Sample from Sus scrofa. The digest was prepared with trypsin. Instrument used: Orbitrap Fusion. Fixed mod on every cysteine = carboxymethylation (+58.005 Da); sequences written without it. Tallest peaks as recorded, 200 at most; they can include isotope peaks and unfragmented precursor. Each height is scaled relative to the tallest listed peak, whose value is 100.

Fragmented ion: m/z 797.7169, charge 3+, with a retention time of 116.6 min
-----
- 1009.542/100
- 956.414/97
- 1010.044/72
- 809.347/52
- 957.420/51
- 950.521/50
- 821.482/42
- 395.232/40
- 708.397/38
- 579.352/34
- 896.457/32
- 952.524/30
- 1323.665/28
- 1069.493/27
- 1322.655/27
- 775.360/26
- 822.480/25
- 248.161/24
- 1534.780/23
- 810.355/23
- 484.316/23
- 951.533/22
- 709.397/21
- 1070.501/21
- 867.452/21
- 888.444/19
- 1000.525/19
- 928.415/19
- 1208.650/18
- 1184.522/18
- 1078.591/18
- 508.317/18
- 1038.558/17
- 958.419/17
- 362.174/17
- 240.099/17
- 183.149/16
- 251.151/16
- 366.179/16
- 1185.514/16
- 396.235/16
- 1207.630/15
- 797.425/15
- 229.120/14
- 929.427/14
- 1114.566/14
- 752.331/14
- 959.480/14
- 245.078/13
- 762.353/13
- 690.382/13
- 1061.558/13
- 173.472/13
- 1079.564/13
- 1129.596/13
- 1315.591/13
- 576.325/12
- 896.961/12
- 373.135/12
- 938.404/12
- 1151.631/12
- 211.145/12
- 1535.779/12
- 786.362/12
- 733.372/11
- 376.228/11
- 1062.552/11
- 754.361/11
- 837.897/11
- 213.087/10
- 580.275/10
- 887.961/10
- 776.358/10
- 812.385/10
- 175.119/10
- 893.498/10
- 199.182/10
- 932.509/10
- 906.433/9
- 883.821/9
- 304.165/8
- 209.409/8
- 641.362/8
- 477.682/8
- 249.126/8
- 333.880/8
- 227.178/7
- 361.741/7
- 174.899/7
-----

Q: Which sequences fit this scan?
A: LHDVN(+0.98)GDGFLDEQELEALFTK, highly likely

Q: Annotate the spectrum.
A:
956.414: b9
809.347: b8
957.420: b9 isotope
950.521: y8
821.482: y7
395.232: y3
708.397: y6
579.352: y5
1323.665: y11 isotope
1069.493: b10
1322.655: y11
822.480: y7 isotope
248.161: y2
810.355: b8 isotope
951.533: y8 isotope
709.397: y6 isotope
1070.501: b10 isotope
928.415: a9
1184.522: b11
1078.591: y9
508.317: y4
958.419: b9 2nd isotope
251.151: b2
366.179: b3
396.235: y3 isotope
1207.630: y10
229.120: int. LD
752.331: b7
245.078: int. DE
690.382: y6-H2O
1061.558: y9-NH3
373.135: int. DEQ
938.404: b9-H2O
1062.552: y9-NH3 isotope
580.275: b5
932.509: y8-H2O
906.433: y16^2+
249.126: int. FT